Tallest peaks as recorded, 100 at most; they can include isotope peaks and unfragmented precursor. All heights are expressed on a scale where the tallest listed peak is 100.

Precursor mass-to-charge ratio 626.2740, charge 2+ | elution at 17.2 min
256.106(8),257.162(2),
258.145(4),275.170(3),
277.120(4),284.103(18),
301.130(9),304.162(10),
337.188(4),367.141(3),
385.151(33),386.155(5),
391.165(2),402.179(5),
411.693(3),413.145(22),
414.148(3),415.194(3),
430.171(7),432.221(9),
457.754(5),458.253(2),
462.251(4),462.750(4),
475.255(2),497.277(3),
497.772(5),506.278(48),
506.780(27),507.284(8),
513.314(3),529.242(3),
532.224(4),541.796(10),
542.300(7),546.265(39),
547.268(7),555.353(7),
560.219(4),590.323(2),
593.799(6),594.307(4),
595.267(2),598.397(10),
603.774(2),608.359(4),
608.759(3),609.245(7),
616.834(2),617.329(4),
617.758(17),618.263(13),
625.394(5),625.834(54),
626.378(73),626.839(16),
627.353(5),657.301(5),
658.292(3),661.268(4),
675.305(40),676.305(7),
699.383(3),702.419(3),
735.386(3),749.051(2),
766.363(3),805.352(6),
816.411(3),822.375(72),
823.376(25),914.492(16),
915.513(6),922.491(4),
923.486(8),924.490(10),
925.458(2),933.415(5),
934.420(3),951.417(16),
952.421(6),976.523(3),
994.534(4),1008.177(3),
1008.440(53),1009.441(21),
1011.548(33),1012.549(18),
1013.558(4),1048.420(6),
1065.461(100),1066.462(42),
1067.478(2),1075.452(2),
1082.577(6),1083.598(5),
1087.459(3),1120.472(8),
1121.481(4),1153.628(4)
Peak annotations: 277.12 internal EF | 301.13 b3 | 304.16 y2 | 391.17 internal FEN | 402.18 a4 | 411.69 y6 2+ | 415.19 y3-NH3 | 430.17 b4 | 432.22 y3 | 529.24 y4-NH3 | 546.27 y4 | 547.27 y4 M+1 | 617.76 prec-NH3 2+ | 618.26 prec-NH3 2+ M+1 | 657.30 y5-H2O | 675.31 y5 | 676.31 y5 M+1 | 805.35 y6-NH3 | 822.38 y6 | 823.38 y6 M+1 | 933.42 y7-H2O | 934.42 y7-H2O M+1 | 951.42 y7 | 952.42 y7 M+1 | 1008.44 y8 | 1009.44 y8 M+1 | 1065.46 y9 | 1066.46 y9 M+1
Candidate peptides:
1. WGGEFENQER	high
PTMs: none | Elemental formula: C54H74N16O19 | Precursor mass error: +1.5 ppm | Explained intensity: 46% | Protein: Heavy metal efflux pump, CzcA family (MXAN_7437, Q1CVN1) | Position in protein: 847-856 | Precursor neutral mass: 1250.533 Da | Stretches of unproven order: E9-R10

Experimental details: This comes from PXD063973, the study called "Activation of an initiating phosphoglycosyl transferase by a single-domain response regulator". Organism(s): Myxococcus xanthus DK 1622. The digesting enzyme was trypsin. Spectra from Orbitrap Exploris 480, fragmentation method HCD.